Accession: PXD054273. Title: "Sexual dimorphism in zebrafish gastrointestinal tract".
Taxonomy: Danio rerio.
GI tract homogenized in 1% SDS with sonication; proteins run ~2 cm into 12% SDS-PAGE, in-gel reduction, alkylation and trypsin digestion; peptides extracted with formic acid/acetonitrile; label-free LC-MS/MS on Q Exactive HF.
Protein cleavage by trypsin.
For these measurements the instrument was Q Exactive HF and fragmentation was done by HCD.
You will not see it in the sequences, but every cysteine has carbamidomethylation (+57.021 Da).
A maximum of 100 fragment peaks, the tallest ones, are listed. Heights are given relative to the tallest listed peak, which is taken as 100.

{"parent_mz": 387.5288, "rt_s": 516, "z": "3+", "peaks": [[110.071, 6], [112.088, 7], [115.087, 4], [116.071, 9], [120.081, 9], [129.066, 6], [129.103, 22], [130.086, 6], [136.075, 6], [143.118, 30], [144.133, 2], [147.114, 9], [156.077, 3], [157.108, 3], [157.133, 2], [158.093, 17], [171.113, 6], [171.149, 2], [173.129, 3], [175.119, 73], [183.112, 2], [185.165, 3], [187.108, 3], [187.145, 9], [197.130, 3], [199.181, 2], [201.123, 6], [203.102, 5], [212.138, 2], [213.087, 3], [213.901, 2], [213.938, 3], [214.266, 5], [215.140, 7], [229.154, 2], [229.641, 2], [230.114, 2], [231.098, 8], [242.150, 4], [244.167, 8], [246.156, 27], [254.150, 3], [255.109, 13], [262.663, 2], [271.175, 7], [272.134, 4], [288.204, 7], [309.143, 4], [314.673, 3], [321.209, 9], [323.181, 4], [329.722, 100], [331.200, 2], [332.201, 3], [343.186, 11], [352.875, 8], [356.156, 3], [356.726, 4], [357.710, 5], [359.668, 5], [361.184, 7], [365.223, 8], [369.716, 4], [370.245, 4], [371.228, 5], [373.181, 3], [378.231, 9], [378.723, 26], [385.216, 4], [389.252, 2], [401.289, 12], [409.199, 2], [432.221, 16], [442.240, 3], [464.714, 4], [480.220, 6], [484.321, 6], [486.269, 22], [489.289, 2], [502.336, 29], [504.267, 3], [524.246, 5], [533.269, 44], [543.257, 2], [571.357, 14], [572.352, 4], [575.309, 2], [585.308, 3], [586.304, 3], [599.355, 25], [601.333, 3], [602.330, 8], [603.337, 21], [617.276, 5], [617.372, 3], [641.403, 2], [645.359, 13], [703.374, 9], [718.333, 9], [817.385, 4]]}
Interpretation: ITEVTHSSMR (prob. 99%)
PTMs: none | Chemical formula: C47H81N15O17S | Monoisotopic mass: 1159.5656 Da | Precursor mass error: -0.8 ppm | Explained intensity: 19% | Bond coverage: 7 of 9 | Protein: Collagen alpha-1(XII) chain (col12a1b, A0A8M6YUY1) | Protein positions: 1577-1586 | Stretches of unproven order: S7-M9
What each peak is: 110.071 [immonium H]; 112.088 [immonium R-NH3]; 157.108 [y1-H2O]; 158.093 [y1-NH3]; 175.119 [y1]; 187.145 [a2]; 197.130 [b2-H2O]; 215.140 [b2]; 309.143 [y5^2]; 359.668 [y6^2]; 409.199 [y7^2]; 464.714 [y8-H2O^2]; 480.220 [y4]; 524.246 [y9^2]; 617.276 [y5]; 718.333 [y6]; 817.385 [y7]